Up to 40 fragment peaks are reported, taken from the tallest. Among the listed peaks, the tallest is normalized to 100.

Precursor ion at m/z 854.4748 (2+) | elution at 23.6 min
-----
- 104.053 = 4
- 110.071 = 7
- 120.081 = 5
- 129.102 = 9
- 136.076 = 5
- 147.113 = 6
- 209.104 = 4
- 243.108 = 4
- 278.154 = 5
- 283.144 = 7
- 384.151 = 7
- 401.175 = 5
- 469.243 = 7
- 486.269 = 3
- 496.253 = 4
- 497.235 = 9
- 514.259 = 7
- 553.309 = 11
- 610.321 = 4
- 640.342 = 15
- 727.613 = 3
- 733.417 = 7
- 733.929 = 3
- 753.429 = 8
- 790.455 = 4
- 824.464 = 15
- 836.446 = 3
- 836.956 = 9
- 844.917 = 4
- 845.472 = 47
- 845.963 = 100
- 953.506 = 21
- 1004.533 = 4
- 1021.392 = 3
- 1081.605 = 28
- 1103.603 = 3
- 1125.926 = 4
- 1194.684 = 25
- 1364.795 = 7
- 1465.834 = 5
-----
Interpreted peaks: 553.309 = y5, 640.342 = y6 +S, 753.429 = y7 +L, 824.464 = y8 +A, 953.506 = y9 +E, 1081.605 = y10 +K, 1194.684 = y11 +I, 1364.795 = y13 +GI, 1465.834 = y14 +T, 733.417 = y14 2+, 790.455 = y15 2+ +N, 243.108 = b2 +QN, 401.175 = b4 +TG, 514.259 = b5 +I, 384.151 = b4-NH3, 496.253 = b5-H2O, 497.235 = b5-NH3, 610.321 = b6-NH3, 486.269 = a5, 845.472 = prec-H2O 2+, 845.963 = prec-NH3 2+
Top candidate: QNTGIIKEALSPSPRP (0.99)
Molecular formula: C74H126N22O24
Calculated mass: 1706.9315 Da
Cleavages seen: 11 of 15
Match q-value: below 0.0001
Source protein: Periplasmic solute binding protein (Amuc_0053, B2ULB0)
Location: 298-313
Stretches of unproven order: P12-P16

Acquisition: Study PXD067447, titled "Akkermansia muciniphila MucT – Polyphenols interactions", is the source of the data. Taxonomy: Akkermansia muciniphila ATCC BAA-835. Conditions of this sample: strain: MucT (ATCC BAA-835); material: cells; medium: basal medium; treatment: vehicle control; time: 21 h. Digested with trypsin. Peptides were fragmented with HCD and the spectra were recorded on Orbitrap Exploris 480.